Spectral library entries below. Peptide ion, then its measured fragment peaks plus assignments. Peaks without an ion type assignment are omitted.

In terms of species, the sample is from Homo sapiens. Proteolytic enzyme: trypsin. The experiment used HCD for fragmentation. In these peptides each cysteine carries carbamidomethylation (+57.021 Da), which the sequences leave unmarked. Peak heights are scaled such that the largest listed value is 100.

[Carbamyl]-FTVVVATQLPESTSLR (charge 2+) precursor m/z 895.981
191.081 ... 3.8 b(1)
270.181 ... 4.8 int(VVA)
274.118 ... 20.6 b(2)-H2O
292.128 ... 22.4 b(2)
363.202 ... 4.7 a(3)
371.228 ... 3.3 int(VVAT)
373.186 ... 43.1 b(3)-H2O
375.235 ... 5.0 y(3)
391.197 ... 78.0 b(3)
490.265 ... 97.2 b(4)
563.314 ... 8.4 y(5)
589.333 ... 47.7 b(5)
660.369 ... 22.9 b(6)
743.402 ... 8.2 b(7)-H2O
761.417 ... 8.9 b(7)
789.408 ... 100.0 y(7)
871.458 ... 3.4 b(8)-H2O
902.492 ... 50.5 y(8)
1002.560 ... 9.1 b(9)
1013.516 ... 3.4 y(9)-NH3
1030.551 ... 26.5 y(9)
1131.599 ... 44.6 y(10)
1184.621 ... 8.0 y(11)-H2O
1202.635 ... 50.2 y(11)
1283.699 ... 6.6 y(12)-H2O
1301.704 ... 40.9 y(12)
1400.771 ... 18.5 y(13)
Confidence in the match: 99%

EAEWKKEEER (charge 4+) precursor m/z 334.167
102.055 ... 100.0 a(1)
159.091 ... 77.1 imm W
173.092 ... 80.1 a(2)
175.120 ... 47.4 y(1)
183.075 ... 47.3 b(2)-H2O
201.087 ... 36.8 b(2)
304.162 ... 67.1 y(2)
329.662 ... 54.3 parent-H2O^4+
329.913 ... 28.4 parent-NH3^4+
345.677 ... 50.4 y(5)^2+
401.214 ... 26.8 y(6)-NH3^2+
402.204 ... 94.5 y(9)^3+
409.722 ... 91.5 y(6)^2+
415.194 ... 23.7 y(3)-H2O
433.205 ... 39.1 y(3)
502.760 ... 76.7 y(7)^2+
544.237 ... 29.3 y(4)-H2O
558.280 ... 33.4 y(8)-H2O^2+
562.248 ... 72.4 y(4)
567.286 ... 18.5 y(8)^2+
690.340 ... 50.9 y(5)
Confidence in the match: 99%

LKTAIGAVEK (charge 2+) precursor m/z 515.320
129.103 ... 100.0 y(1)-H2O
130.087 ... 6.2 y(1)-NH3
147.113 ... 8.8 y(1)
171.113 ... 1.3 int(IG)
225.160 ... 3.9 b(2)-NH3
228.135 ... 3.0 int(GAV)
229.119 ... 3.2 int(VE)
242.151 ... 2.4 int(AIG)
242.187 ... 18.4 b(2)
258.145 ... 9.9 y(2)-H2O
276.156 ... 6.4 y(2)
325.225 ... 4.1 b(3)-H2O
357.179 ... 2.8 int(GAVE)
375.225 ... 7.7 y(3)
446.261 ... 2.6 y(4)
449.774 ... 1.3 y(9)-H2O^2+
450.269 ... 2.5 y(9)-NH3^2+
458.778 ... 4.0 y(9)^2+
503.285 ... 16.3 y(5)
506.317 ... 4.7 parent-H2O^2+
616.370 ... 13.4 y(6)
687.407 ... 18.4 y(7)
770.444 ... 7.3 y(8)-H2O
788.453 ... 57.7 y(8)
Confidence in the match: 99%